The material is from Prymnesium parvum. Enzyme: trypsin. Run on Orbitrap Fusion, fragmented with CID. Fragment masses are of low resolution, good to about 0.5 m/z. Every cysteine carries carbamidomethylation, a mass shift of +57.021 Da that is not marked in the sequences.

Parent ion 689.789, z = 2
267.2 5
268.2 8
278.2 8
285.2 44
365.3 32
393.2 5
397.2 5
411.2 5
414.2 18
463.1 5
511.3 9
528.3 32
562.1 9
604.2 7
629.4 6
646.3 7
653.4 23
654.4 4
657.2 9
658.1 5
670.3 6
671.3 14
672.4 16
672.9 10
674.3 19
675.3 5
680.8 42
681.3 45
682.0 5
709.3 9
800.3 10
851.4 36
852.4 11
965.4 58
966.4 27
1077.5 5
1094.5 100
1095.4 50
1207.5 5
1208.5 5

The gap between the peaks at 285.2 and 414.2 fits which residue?
Taking the difference yields 129.0, in agreement with glutamate (E), residue mass 129.0.

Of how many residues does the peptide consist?
Residue count: 11.

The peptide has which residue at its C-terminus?
K, that is, lysine.

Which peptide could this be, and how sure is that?
NGLENYCYSMK
Confidence in the match: 0.99

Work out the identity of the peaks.
278.2 y2 +MK; 365.3 y3 +S; 851.4 y6 +YCY; 965.4 y7 +N; 1094.5 y8 +E; 1207.5 y9 +L; 604.2 y9++; 285.2 b3 +NGL; 414.2 b4 +E; 670.3 y5-H2O; 671.3 y5-NH3; 1077.5 y8-NH3; 267.2 b3-H2O; 268.2 b3-NH3; 397.2 b4-NH3; 674.3 b6-NH3; 511.3 b5-NH3 or y4-NH3; 528.3 y4 or b5; 680.8 precursor-H2O++; 675.3 b6-NH3 M+1; 852.4 y6 M+1; 966.4 y7 M+1; 1095.4 y8 M+1; 1208.5 y9 M+1

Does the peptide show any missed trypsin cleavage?
None present.